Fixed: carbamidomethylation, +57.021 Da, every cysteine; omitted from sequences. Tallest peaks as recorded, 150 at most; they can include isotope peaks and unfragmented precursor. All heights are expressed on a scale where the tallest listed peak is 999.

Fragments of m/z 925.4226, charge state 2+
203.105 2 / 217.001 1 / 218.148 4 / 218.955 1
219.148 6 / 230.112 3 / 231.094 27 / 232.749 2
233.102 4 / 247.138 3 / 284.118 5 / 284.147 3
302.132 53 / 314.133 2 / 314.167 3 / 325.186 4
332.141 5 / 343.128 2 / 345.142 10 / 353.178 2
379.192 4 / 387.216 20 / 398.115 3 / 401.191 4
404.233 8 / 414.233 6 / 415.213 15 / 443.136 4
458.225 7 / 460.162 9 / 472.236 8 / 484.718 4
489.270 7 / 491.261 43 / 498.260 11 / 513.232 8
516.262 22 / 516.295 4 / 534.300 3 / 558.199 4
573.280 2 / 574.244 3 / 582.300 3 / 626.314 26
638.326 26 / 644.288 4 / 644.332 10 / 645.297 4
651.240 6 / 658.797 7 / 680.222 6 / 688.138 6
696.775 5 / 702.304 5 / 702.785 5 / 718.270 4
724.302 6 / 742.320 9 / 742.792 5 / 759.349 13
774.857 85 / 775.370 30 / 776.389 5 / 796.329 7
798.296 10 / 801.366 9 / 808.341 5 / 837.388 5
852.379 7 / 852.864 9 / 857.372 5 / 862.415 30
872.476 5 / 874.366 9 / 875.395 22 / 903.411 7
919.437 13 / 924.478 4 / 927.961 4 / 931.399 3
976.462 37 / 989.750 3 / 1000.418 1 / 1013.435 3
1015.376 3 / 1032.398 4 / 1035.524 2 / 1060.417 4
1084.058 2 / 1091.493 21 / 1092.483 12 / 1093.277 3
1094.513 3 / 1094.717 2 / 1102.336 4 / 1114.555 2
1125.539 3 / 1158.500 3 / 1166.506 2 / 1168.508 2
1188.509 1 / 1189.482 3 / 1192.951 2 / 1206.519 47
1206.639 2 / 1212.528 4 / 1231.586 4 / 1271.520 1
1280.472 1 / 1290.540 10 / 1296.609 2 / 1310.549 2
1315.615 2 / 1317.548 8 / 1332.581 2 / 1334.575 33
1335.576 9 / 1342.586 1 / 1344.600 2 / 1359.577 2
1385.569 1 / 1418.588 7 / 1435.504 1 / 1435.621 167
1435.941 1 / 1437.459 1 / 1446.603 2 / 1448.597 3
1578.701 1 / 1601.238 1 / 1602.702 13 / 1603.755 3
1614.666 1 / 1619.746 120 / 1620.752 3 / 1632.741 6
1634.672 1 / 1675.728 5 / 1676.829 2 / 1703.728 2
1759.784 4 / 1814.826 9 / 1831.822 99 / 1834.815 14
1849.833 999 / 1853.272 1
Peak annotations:
  218.15 y2 +AK
  404.23 y3 +W
  491.26 y4 +S
  638.33 y5 +F
  862.42 y7 +SH
  919.44 y8 +G
  976.46 y9 +G
  1091.49 y10 +N[Deamidated]
  1206.52 y11 +D
  1334.58 y12 +Q
  1435.62 y13 +T
  774.86 y14^2 +I
  1619.75 y15 +A
  231.09 b2 +TE
  302.13 b3 +A
  415.21 b4 +I
  516.26 b5 +T
  644.33 b6 +Q
  759.35 b7 +D
  874.37 b8 +N[Deamidated]
  931.40 b9 +G
  1212.53 b12 +GSH
  1359.58 b13 +F
  1446.60 b14 +S
  1703.73 b16 +WA
  852.38 b16^2
  1188.51 y11-H2O
  1189.48 y11-NH3
  1317.55 y12-NH3
  658.80 y12-H2O^2
  1418.59 y13-NH3
  1602.70 y15-NH3
  801.37 y15-H2O^2
  498.26 b5-H2O
  626.31 b6-H2O
  742.32 b7-NH3
  1614.67 b15-H2O
  808.34 b15-NH3^2
  203.11 a2
  1675.73 a16
  1849.83 p
  345.14 internal TQD
  414.23 internal AITQ
  458.23 internal ITQD
  1335.58 y12 isotope
  1620.75 y15 isotope
Proposed peptide: TEAITQDN[Deamidated]GGSHFSWAK (confidence 99%)
Modifications: deamidation on N8
Elemental formula: C80H116N22O29
Calculated mass: 1848.8279 Da
Precursor mass error: +1.5 ppm
Intensity explained: 78%
Organism: Mus musculus

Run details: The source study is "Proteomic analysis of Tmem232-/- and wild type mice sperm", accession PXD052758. The analysed material came from Mus musculus. Experimental condition: material: sperm from caudal epididymis; time: 8 weeks old; multiplexed genotypes: Tmem232 knockout and wild type. Enzyme: trypsin. Spectrometer: timsTOF Pro. The software merged each recognised isotope cluster into one peak at charge 1.